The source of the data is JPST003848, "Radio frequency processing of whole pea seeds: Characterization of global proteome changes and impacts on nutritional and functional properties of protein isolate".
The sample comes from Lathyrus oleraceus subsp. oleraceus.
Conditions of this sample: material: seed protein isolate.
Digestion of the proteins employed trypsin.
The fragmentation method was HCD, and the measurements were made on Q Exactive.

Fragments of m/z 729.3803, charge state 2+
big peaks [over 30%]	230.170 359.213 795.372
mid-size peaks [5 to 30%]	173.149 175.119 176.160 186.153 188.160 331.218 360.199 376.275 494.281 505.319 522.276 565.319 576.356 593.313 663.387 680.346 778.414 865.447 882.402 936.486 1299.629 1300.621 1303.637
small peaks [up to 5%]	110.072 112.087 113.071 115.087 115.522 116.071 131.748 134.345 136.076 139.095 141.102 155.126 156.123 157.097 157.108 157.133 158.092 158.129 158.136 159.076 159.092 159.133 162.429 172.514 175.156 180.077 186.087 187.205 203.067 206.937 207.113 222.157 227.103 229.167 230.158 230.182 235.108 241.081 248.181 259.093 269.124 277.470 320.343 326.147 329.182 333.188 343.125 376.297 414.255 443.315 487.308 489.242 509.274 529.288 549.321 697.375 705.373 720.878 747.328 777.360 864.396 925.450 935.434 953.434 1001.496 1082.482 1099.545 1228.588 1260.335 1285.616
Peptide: (tmt)-EYASDSAEK(tmt)
Assignment confidence: 99%
Modifications: a TMT 6/10/11-plex tag on the N-terminus and a TMT 6/10/11-plex tag on K9 | Formula: C57[13C]8H102N12[15N]2O23 | Calculated monoisotopic mass: 1456.7451 Da | Share of listed intensity explained: 67% | From protein: Uncharacterized protein (KIW84_040763, A0A9D5AKI1) | Organism: Pisum sativum | Stretches of unproven order: none
Assignments:
Imm-Y 136.076
internal-AS 159.076
internal-SD 203.067
internal-YA-CO 207.113
cleaved tag 230.170
internal-YA 235.108
a1 331.218
b1 359.213
y1 376.275
y2-H2O 487.308
a2 494.281
y2 505.319
b2 522.276
a3 565.319
y3 576.356
b3 593.313
y4 663.387
b4 680.346
b5-H2O 777.360
y5 778.414
b5 795.372
b6-H2O 864.396
y6 865.447
b6 882.402
a7 925.450
b7-H2O 935.434
y7 936.486
b7 953.434
b8 1082.482
y8 1099.545